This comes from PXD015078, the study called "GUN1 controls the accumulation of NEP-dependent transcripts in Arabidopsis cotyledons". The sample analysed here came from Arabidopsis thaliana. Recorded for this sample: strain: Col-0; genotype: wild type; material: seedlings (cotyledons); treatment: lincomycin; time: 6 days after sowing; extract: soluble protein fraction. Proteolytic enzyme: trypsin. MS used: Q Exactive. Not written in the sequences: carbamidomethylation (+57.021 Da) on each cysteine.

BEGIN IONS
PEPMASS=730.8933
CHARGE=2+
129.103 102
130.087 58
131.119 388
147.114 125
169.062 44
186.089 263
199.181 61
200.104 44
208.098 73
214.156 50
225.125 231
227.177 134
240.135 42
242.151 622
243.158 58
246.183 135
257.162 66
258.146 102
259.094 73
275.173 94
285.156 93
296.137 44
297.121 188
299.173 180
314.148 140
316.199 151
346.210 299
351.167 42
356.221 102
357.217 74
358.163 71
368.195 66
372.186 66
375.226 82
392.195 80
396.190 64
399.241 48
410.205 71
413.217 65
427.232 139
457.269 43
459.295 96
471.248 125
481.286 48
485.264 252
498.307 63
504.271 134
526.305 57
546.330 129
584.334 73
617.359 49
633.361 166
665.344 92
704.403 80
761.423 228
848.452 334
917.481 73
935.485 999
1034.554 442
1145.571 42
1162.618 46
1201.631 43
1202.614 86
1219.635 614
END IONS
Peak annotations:
  129.103 y_1-H2O
  130.087 y_1-NH3
  147.114 y_1
  186.089 QG internal
  200.104 AQ internal
  214.156 a_2
  225.125 b_2-NH3
  242.151 b_2
  257.162 y_2-H2O
  258.146 y_2-NH3
  275.173 y_2
  285.156 GQV internal
  299.173 b_3
  314.148 QGQ internal
  346.210 y_3
  410.205 b_4-NH3
  413.217 QGQV internal
  427.232 b_4
  459.295 y_4
  498.307 a_5
  526.305 b_5
  546.330 y_5
  633.361 y_6
  665.344 y_14-H2O^2+
  704.403 y_7
  761.423 y_8
  848.452 y_9
  917.481 y_10-H2O
  935.485 y_10
  1034.554 y_11
  1162.618 y_12
  1201.631 y_13-H2O
  1202.614 y_13-NH3
  1219.635 y_13
Interpretation: LQGQVSSGASSIAQK
Match probability: 99%
PTMs: none
Explained intensity: 69%
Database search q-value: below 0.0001